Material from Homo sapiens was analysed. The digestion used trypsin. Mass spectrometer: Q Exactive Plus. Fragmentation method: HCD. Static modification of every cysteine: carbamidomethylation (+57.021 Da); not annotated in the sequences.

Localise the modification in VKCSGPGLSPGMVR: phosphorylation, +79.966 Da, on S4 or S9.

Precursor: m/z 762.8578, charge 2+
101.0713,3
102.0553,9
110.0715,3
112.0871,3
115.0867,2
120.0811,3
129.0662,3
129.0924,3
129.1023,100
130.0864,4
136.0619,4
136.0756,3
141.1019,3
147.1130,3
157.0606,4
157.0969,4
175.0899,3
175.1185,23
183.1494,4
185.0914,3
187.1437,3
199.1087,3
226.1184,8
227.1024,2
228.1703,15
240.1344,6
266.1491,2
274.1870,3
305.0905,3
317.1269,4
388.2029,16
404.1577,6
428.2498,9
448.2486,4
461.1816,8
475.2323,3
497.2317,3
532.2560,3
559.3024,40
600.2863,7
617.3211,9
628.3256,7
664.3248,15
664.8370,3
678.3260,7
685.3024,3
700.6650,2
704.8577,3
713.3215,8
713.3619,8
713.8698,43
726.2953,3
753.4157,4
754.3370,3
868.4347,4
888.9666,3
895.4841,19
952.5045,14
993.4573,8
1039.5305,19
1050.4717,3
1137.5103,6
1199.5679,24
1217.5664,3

The modification lies on S9, hence VKCSGPGLS[Phospho]PGMVR. b4+ at 475.2323, y9++ at 497.2317 and y9+ at 993.4573 will fit S9 but will not fit S4.

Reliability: 99%
Peak identities:
y1+	175.1185
y2+	274.1870
y5+	559.3024
y6+	726.2953
y9+	993.4573
y9++	497.2317
y10+	1050.4717
y11+	1137.5103
y13++	713.3215
b2+	228.1703
b3+	388.2029
b4+	475.2323
b5+	532.2560
y6-H3PO4+	628.3256
y9-H3PO4+	895.4841
y9-H3PO4++	448.2486
y10-H3PO4+	952.5045
y11-H3PO4+	1039.5305
y12-H3PO4+	1199.5679
y12-H3PO4++	600.2863
b9-H3PO4+	868.4347
prec-H3PO4++	713.8698
prec-NH3++	754.3370
internal CSG	305.0905
immonium R-NH3	112.0871